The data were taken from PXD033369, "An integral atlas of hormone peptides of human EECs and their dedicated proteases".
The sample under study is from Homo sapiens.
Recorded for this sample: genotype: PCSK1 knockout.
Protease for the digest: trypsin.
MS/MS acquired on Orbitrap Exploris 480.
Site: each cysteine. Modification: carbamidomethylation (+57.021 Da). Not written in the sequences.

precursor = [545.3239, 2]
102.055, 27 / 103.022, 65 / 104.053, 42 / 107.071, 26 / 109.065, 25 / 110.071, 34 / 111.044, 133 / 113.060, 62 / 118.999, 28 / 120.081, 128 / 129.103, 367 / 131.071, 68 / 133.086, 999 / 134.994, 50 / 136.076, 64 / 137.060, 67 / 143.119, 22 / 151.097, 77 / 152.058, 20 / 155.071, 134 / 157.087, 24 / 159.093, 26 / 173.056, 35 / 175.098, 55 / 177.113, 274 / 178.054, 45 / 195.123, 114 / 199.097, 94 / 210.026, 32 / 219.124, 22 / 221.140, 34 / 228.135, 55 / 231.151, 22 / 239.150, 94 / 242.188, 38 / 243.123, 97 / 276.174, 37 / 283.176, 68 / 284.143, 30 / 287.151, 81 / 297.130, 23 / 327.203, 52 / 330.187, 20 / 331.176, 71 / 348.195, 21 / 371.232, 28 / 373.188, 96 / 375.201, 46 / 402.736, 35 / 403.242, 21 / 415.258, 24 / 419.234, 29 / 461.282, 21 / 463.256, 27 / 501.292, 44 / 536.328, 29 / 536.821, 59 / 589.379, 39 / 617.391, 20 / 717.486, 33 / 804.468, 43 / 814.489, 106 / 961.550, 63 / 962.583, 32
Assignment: KFSLLKPWA (confidence 90%)
Theoretical neutral mass: 1088.6383 Da
Precursor mass error: -4.6 ppm
Protein: Extracellular glycoprotein lacritin (LACRT, Q9GZZ8)
Position in protein: 130-138
Residues the ladder does not order: S3-L5, P7-A9
Labelled peaks: 120.081: immonium F, 159.093: immonium W, 276.174: b2, 373.188: y3, 501.292: y4, 536.328: prec-18(2+), 536.821: prec-17(2+), 589.379: b5, 717.486: b6, 814.489: y7, 961.550: y8